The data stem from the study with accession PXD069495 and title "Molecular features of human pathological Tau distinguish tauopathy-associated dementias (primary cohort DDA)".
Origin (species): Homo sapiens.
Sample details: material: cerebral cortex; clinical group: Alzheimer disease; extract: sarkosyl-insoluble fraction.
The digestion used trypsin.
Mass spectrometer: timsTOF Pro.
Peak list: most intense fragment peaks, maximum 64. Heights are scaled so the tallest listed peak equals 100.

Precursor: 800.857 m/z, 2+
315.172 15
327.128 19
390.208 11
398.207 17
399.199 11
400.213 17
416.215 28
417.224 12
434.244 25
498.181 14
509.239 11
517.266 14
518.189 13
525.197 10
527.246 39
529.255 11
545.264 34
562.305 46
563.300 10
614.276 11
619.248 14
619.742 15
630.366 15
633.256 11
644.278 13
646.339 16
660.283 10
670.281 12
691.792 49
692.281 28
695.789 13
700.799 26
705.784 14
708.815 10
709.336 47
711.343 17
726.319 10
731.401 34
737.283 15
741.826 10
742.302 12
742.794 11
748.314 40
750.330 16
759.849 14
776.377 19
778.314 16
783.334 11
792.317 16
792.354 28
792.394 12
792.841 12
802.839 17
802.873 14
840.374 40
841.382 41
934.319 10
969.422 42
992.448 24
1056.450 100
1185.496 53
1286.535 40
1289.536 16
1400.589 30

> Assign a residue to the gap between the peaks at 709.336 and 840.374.
Taking the difference yields 131.038, in agreement with methionine (M), residue mass 131.040.

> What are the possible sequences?
TVNTESEMM(+15.99)QC(+71.04)LK
Assignment confidence: very likely
Other candidates: -

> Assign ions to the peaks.
315.172: b3+, 398.207: b4-H2O+, 416.215: b4+, 417.224: y3-NH3+, 434.244: y3+, 517.266: a5+, 527.246: b5-H2O+, 545.264: b5+, 562.305: y4+, 614.276: b6-H2O+, 691.792: y11-H2O++, 692.281: y11-NH3++, 700.799: y11++, 709.336: y5+, 741.826: y12-NH3++, 750.330: y12++, 776.377: y6-CH4SO+, 792.354: prec-NH3++, 840.374: y6+, 841.382: y6+ 13C, 969.422: y7+, 1056.450: y8+, 1185.496: y9+, 1286.535: y10+, 1400.589: y11+

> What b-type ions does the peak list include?
b3, b4 and b5.